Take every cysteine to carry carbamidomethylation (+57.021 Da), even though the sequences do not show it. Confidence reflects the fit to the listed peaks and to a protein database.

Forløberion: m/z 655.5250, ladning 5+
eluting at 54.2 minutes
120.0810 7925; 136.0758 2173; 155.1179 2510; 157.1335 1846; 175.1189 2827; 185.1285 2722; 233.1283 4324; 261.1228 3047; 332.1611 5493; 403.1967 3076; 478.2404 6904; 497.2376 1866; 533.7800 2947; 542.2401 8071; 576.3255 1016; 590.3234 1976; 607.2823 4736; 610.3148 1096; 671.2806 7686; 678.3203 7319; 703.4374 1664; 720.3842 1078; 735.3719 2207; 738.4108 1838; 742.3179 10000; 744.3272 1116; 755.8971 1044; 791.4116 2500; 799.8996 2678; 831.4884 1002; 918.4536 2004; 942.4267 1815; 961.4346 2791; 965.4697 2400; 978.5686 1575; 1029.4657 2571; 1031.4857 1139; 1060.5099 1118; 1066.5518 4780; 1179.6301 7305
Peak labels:
175.1189,y1 +R
542.2401,y4 +GYM[+15.9949]
671.2806,y5 +E
742.3179,y6 +A
942.4267,y8 +SL
1029.4657,y9 +S
185.1285,b2 +LA
1066.5518,b10
533.7800,b10²⁺
1179.6301,b11 +I
590.3234,b11²⁺
720.3842,b13²⁺ +PY
755.8971,b14²⁺ +A
791.4116,b15²⁺ +A
478.2404,y4-CH4SO
607.2823,y5-CH4SO
678.3203,y6-CH4SO
965.4697,y9-CH4SO
157.1335,a2
233.1283,internal PY-CO
261.1228,internal PY
332.1611,internal PYA
403.1967,internal PYAA
497.2376,internal PVGQD
610.3148,internal PVGQDI
120.0810,immonium F
136.0758,immonium Y
Matches: {"LAQEKPVGQDIPYAAMGGLTGFSSLAEGYM[+15.9949]R": "90%"}
PTMs: oxidation on M30
Error: +1.2 ppm
Share of listed intensity explained: 83%
Bond coverage: 12 of 30
From protein: Protein FAM221A (FAM221A, A4D161)
Organism: Homo sapiens

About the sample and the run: Sample organism: Homo sapiens. The sample was digested using trypsin. Frag. method: HCD.